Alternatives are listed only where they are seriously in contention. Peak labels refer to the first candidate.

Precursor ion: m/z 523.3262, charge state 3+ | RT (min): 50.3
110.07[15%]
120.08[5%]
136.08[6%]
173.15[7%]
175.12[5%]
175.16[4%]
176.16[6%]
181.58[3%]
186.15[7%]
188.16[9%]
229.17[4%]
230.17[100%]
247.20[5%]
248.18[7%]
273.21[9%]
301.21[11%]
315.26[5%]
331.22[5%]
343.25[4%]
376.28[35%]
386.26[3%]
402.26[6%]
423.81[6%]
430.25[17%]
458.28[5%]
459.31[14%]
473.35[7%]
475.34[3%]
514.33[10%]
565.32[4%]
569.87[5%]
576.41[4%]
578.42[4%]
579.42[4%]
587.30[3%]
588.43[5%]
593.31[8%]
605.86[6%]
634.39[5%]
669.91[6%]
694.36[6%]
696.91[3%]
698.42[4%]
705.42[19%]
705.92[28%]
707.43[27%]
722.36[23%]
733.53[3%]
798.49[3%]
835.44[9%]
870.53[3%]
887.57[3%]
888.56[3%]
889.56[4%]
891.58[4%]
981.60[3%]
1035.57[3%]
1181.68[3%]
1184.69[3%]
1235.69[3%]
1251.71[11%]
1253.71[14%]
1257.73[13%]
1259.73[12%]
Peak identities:
230.17,intact tag
376.28,y1
722.36,b4
430.25,b2
301.21,b1
835.44,b5
273.21,a1
593.31,b3
136.08,imm. Y
402.26,a2
423.81,y3^2+
694.36,a4
569.87,y5^2+
634.39,y6^2+
565.32,a3
733.53,y2
ID: (tmt)-AEYEIK(tmt)K(tmt) (confidence 99%)
Theoretical neutral mass: 1566.9590 Da
Explained intensity: 43%
Bonds covered: 6 of 6
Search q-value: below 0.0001
Neutral mass: 1566.957 Da

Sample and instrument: Sample: Mus musculus. Experimental condition: strain: C57BL/6J background; material: hippocampus; time: postnatal day 20; extract: total proteome (phospho-enrichment flow-through), high-pH reversed-phase fraction; tmt mix: 5 control and 5 Ndr1/2 double knockout hippocampi; fraction: high-pH fraction 4. Protease: trypsin. Fragmentation: HCD; instrument: Orbitrap Eclipse.